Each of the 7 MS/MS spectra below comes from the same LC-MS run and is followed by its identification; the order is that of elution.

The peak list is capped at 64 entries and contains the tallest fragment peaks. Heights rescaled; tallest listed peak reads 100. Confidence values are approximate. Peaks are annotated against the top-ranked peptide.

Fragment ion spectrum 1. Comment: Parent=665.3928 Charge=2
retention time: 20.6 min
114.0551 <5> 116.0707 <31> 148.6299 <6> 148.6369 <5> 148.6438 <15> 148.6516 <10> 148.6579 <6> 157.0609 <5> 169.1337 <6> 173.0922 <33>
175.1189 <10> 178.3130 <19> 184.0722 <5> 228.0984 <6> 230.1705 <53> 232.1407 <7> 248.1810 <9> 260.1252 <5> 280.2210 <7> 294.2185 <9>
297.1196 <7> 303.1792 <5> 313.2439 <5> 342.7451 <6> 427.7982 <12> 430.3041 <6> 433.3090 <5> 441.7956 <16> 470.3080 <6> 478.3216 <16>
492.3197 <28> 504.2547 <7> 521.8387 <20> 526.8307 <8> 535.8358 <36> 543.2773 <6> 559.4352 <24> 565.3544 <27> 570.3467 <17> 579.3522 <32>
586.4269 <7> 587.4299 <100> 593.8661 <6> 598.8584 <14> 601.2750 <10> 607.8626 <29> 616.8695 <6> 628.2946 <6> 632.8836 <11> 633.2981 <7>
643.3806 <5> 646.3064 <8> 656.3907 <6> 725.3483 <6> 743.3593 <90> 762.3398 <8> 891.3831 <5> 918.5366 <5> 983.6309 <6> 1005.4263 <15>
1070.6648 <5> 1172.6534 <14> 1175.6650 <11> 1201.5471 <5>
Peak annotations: 116.0707 [y_1]; 173.0922 [y_2]; 260.1252 [y_3]; 646.3064 [y_7]; 743.3593 [y_8]; 587.4299 [b_1]; 441.7956 [b_4(2+)]; 983.6309 [b_5]; 492.3197 [b_5(2+)]; 1070.6648 [b_6]; 535.8358 [b_6(2+)]; 579.3522 [b_7(2+)]; 607.8626 [b_8(2+)]; 628.2946 [y_7-H2O]; 725.3483 [y_8-H2O]; 526.8307 [b_6-H2O(2+)]; 570.3467 [b_7-H2O(2+)]; 598.8584 [b_8-H2O(2+)]; 559.4352 [a_1]; 656.3907 [p-H2O(2+)]; 230.1705 [whole tag]
Potential peptides: {"[TMT6plex]-K[TMT6plex]PPTTSSGP": 0.99}
Calculated monoisotopic mass: 1328.7706 Da; Bond coverage: 7 of 8; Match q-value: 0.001; Species: Arabidopsis thaliana; Residues the ladder does not order: P3-T4

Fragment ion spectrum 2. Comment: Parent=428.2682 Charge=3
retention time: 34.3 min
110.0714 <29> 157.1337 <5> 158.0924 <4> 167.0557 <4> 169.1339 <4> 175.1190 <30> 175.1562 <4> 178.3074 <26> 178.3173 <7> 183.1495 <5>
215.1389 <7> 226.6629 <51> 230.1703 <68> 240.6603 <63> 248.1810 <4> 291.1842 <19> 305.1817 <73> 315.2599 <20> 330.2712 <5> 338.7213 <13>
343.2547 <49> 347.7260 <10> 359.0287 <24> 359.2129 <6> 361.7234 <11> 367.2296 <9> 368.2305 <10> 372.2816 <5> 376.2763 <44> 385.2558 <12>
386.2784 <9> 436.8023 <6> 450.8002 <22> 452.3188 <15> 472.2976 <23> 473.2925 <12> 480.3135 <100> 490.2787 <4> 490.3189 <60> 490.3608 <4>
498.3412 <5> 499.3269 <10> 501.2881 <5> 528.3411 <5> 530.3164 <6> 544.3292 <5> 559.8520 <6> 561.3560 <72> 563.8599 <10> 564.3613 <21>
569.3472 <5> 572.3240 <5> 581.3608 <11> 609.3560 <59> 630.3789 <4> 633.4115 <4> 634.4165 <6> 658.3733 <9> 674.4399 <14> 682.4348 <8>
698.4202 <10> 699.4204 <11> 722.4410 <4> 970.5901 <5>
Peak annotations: 376.2763 [y_1]; 490.3189 [y_2]; 561.3560 [y_3]; 674.4399 [y_4]; 343.2547 [b_1]; 480.3135 [b_2]; 240.6603 [b_2(2+)]; 609.3560 [b_3]; 305.1817 [b_3(2+)]; 722.4410 [b_4]; 361.7234 [b_4(2+)]; 473.2925 [y_2-NH3]; 544.3292 [y_3-NH3]; 315.2599 [a_1]; 452.3188 [a_2]; 581.3608 [a_3]; 110.0714 [imm. H]; 230.1703 [whole tag]
Potential peptides: {"[TMT6plex]-LHELANK[TMT6plex]": 0.99}
Calculated monoisotopic mass: 1281.7811 Da; Bond coverage: 6 of 6; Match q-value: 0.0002; Residues the ladder does not order: none

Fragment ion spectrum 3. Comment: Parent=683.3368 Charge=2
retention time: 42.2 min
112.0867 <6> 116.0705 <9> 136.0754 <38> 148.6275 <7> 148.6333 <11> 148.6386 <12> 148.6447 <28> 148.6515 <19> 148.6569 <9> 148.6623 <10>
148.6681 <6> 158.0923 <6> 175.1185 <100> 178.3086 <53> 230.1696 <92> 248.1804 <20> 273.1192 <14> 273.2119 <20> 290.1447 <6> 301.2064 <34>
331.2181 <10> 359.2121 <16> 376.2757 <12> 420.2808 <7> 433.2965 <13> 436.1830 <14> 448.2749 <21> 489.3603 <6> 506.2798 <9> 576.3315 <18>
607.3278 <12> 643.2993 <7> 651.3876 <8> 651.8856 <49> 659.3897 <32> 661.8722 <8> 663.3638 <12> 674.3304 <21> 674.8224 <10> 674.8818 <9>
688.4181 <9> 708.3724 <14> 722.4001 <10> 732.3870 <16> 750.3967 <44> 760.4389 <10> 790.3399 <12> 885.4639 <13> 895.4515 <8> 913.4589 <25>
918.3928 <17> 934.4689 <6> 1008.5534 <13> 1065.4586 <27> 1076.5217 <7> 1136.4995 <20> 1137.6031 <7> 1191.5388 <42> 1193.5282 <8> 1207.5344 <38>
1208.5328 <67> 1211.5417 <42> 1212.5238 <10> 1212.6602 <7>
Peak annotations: 175.1185 [y_1]; 290.1447 [y_2]; 790.3399 [y_6]; 918.3928 [y_7]; 1065.4586 [y_8]; 301.2064 [b_1]; 448.2749 [b_2]; 576.3315 [b_3]; 663.3638 [b_4]; 750.3967 [b_5]; 913.4589 [b_6]; 1076.5217 [b_7]; 1191.5388 [b_8]; 158.0923 [y_1-NH3]; 273.1192 [y_2-NH3]; 436.1830 [y_3-NH3]; 732.3870 [b_5-H2O]; 895.4515 [b_6-H2O]; 273.2119 [a_1]; 420.2808 [a_2]; 722.4001 [a_5]; 885.4639 [a_6]; 674.3304 [p-H2O(2+)]; 674.8224 [p-NH3(2+)]; 112.0867 [imm. R-NH3]; 136.0754 [imm. Y]; 230.1696 [whole tag]
Potential peptides: {"[TMT6plex]-AFQSSYYDR": 0.99}
Calculated monoisotopic mass: 1364.6564 Da; Bond coverage: 8 of 8; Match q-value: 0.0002; Residues the ladder does not order: none
Looks chimeric with: [TMT6plex]-EFTTPEGK[TMT6plex], 2+, precursor 683.89. Ions: 376.2757 [y_1]; 433.2965 [y_2]; 506.2798 [b_2]; 607.3278 [b_3]; 659.3897 [y_4]; 708.3724 [b_4]; 760.4389 [y_5]; 934.4689 [b_6]; 1008.5534 [y_7]

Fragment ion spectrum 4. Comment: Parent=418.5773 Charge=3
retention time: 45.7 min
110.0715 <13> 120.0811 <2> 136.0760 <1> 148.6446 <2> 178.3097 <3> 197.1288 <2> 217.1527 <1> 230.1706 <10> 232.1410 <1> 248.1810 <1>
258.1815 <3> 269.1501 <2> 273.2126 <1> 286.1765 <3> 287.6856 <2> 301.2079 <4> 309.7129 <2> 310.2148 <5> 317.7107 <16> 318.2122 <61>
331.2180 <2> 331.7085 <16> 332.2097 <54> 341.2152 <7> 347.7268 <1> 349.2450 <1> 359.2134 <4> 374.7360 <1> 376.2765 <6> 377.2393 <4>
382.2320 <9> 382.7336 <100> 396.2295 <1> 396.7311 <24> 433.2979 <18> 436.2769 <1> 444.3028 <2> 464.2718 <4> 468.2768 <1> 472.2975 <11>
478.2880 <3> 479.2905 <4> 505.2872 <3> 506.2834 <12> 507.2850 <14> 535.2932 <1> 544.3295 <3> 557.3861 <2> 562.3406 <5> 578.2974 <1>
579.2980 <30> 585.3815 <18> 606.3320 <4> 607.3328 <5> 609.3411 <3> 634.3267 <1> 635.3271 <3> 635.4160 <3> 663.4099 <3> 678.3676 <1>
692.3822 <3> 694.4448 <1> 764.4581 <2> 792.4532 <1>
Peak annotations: 376.2765 [y_1]; 433.2979 [y_2]; 217.1527 [y_2(2+)]; 562.3406 [y_3]; 301.2079 [b_1]; 464.2718 [b_2]; 579.2980 [b_3]; 692.3822 [b_4]; 544.3295 [y_3-H2O]; 273.2126 [a_1]; 436.2769 [a_2]; 136.0760 [imm. Y]; 230.1706 [whole tag]
Potential peptides: {"[TMT6plex]-AYDLEGK[TMT6plex]": 0.90}
Calculated monoisotopic mass: 1252.7069 Da; Bond coverage: 6 of 6; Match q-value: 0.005; Residues the ladder does not order: none

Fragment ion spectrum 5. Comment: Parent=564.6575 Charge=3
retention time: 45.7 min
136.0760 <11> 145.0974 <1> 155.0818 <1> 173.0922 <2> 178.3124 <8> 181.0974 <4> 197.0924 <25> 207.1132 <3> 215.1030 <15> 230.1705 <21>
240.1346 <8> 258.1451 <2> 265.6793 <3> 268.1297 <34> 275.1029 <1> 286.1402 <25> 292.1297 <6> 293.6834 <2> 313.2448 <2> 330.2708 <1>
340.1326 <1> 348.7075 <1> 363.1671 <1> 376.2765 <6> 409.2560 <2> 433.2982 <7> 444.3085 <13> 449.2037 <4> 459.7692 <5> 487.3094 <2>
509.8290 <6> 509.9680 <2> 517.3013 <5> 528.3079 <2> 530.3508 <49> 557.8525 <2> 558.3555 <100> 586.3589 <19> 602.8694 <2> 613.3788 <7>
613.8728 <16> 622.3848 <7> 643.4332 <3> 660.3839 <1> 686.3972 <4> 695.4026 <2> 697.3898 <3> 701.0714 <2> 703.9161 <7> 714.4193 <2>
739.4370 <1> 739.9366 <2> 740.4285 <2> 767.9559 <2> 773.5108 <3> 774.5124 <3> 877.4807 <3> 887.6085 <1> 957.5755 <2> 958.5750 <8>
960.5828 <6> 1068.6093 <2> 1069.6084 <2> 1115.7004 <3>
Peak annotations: 376.2765 [y_1]; 433.2982 [y_2]; 530.3508 [y_3]; 265.6793 [y_3(2+)]; 887.6085 [y_4]; 444.3085 [y_4(2+)]; 509.8290 [y_5(2+)]; 1115.7004 [y_6]; 558.3555 [y_6(2+)]; 622.3848 [y_7(2+)]; 703.9161 [y_8(2+)]; 739.4370 [y_9(2+)]; 215.1030 [b_2]; 286.1402 [b_3]; 449.2037 [b_4]; 613.8728 [y_7-NH3(2+)]; 695.4026 [y_8-NH3(2+)]; 197.0924 [b_2-H2O]; 268.1297 [b_3-H2O]; 258.1451 [a_3]; 145.0974 [internal-TA-CO]; 155.0818 [internal-PG]; 173.0922 [internal-TA]; 292.1297 [internal-YQ]; 363.1671 [internal-AYQ]; 586.3589 [internal-PMK[TMT6plex]]; 714.4193 [internal-QPMK[TMT6plex]]; 136.0760 [imm. Y]; 230.1705 [whole tag]; 739.9366 [y_9(2+) isotope]
Potential peptides: {"[Acetyl]-ATAYQPMK[TMT6plex]PGK[TMT6plex]": 0.99}
Calculated monoisotopic mass: 1690.9482 Da; Bond coverage: 9 of 10; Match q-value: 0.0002; Residues the ladder does not order: A1-T2

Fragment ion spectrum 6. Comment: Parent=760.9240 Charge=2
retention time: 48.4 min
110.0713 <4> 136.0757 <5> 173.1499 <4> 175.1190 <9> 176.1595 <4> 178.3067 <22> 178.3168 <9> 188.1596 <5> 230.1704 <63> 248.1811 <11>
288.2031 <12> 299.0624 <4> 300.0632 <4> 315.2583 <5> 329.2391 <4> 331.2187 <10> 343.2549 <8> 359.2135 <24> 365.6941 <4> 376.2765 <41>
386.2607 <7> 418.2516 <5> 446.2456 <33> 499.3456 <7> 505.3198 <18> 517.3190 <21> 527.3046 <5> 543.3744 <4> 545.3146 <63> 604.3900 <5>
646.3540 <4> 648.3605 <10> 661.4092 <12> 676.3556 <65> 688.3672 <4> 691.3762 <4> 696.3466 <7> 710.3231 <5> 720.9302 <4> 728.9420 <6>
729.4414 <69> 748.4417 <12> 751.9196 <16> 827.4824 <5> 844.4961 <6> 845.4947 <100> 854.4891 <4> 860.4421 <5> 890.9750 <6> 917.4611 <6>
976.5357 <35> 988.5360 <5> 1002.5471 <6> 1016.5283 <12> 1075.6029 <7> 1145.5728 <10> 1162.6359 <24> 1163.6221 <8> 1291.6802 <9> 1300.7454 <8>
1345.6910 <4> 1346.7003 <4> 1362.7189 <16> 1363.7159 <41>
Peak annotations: 376.2765 [y_1]; 505.3198 [y_2]; 604.3900 [y_3]; 661.4092 [y_4]; 748.4417 [y_5]; 845.4947 [y_6]; 976.5357 [y_7]; 1075.6029 [y_8]; 1162.6359 [y_9]; 359.2135 [b_1]; 446.2456 [b_2]; 545.3146 [b_3]; 676.3556 [b_4]; 860.4421 [b_6]; 917.4611 [b_7]; 1016.5283 [b_8]; 1145.5728 [b_9]; 827.4824 [y_6-H2O]; 527.3046 [b_3-H2O]; 331.2187 [a_1]; 418.2516 [a_2]; 517.3190 [a_3]; 648.3605 [a_4]; 988.5360 [a_8]; 751.9196 [p-H2O(2+)]; 230.1704 [whole tag]
Potential peptides: {"[TMT6plex]-ESVMPSGVEK[TMT6plex]": 0.99}
Calculated monoisotopic mass: 1519.8322 Da; Bond coverage: 9 of 9; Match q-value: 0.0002; Residues the ladder does not order: none

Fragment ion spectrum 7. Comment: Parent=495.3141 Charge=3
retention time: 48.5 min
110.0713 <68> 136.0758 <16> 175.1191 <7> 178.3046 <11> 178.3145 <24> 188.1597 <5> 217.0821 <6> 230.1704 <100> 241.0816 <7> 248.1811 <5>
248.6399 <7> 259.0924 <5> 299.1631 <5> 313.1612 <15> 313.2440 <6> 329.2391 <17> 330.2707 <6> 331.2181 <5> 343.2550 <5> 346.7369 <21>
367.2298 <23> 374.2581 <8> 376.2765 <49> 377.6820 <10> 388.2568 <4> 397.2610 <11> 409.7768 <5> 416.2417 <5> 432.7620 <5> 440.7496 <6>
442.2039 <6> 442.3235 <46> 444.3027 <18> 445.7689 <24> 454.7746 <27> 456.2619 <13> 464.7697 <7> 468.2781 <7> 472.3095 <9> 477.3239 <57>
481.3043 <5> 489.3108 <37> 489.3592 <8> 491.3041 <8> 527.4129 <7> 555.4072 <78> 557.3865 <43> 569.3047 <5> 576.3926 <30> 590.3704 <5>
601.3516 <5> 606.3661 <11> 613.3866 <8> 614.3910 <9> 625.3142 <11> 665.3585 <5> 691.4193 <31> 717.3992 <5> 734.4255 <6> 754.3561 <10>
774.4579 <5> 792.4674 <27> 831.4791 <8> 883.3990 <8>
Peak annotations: 376.2765 [y_1]; 477.3239 [y_2]; 576.3926 [y_3]; 691.4193 [y_4]; 792.4674 [y_5]; 329.2391 [b_1]; 442.3235 [b_2]; 555.4072 [b_3]; 346.7369 [b_4(2+)]; 397.2610 [b_5(2+)]; 454.7746 [b_6(2+)]; 774.4579 [y_5-H2O]; 456.2619 [y_6-H2O(2+)]; 388.2568 [b_5-H2O(2+)]; 445.7689 [b_6-H2O(2+)]; 527.4129 [a_3]; 489.3108 [p-H2O(3+)]; 217.0821 [internal-TD]; 110.0713 [imm. H]; 230.1704 [whole tag]
Potential peptides: {"[TMT6plex]-VLIHTDVTK[TMT6plex]": 0.99}
Calculated monoisotopic mass: 1482.9176 Da; Bond coverage: 8 of 8; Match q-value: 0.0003; Residues the ladder does not order: none

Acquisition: Sample origin: Arabidopsis thaliana. Seedlings lysed in urea/SDS buffer, FASP digestion, TMT6 labelling, offline pre-fractionation on Ultimate 3000, nano-LC-MS/MS on Orbitrap Fusion Lumos with EASY-nLC; Proteome Discoverer 2.1 and Scaffold Q+. Sample details: strain: Col-4; material: seedlings; genotype: wild type; medium: half-strength Murashige and Skoog, 1% sucrose, agar; fraction: 5. Protein cleavage by trypsin. MS2 spectra: HCD, acquired on Orbitrap Fusion Lumos.